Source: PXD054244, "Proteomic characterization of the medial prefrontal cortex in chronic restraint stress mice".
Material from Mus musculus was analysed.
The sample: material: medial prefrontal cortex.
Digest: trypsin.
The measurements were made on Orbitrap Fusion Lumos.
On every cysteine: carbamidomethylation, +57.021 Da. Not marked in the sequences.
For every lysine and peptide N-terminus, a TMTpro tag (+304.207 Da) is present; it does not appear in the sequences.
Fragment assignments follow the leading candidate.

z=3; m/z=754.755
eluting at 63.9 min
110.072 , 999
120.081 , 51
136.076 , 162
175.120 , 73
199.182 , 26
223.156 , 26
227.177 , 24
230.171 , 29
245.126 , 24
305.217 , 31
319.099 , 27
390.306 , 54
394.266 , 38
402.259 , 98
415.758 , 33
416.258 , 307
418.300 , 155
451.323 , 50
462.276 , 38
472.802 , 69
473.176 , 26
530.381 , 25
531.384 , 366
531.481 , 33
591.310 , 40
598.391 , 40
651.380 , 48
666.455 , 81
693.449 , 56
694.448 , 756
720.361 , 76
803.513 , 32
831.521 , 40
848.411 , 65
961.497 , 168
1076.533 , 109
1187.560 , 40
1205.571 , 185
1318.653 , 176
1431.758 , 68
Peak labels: y1+ +R 175.12 | y4+ +LSS 462.28 | y5+ +E 591.31 | y6+ +E 720.36 | y7+ +Q 848.41 | y8+ +L 961.50 | y9+ +D 1076.53 | y10+ +E 1205.57 | y11+ +I 1318.65 | y12+ +L 1431.76 | b1+ +I 418.30 | b2+ +I 531.38 | b3+ +Y 694.45 | b4+ +H 831.52 | b4++ 416.26 | b5++ +L 472.80 | b8++ +IED 651.38 | y2-NH3+ 245.13 | y10-H2O+ 1187.56 | a1+ 390.31 | a3+ 666.46 | a4+ 803.51 | internal LI-CO 199.18 | internal LI 227.18 | H immonium 110.07 | Y immonium 136.08 | tag ion 305.22
Possible identities:
1. IIYHLIEDLQEELSSR - very likely
Modified residues: only the fixed ones
Explained intensity: 89%
Cleavages seen: 13 of 15
Protein match: Translation initiation factor IF-2, mitochondrial (Mtif2, Q91YJ5)
Location: 598-613
Taxon: Mus musculus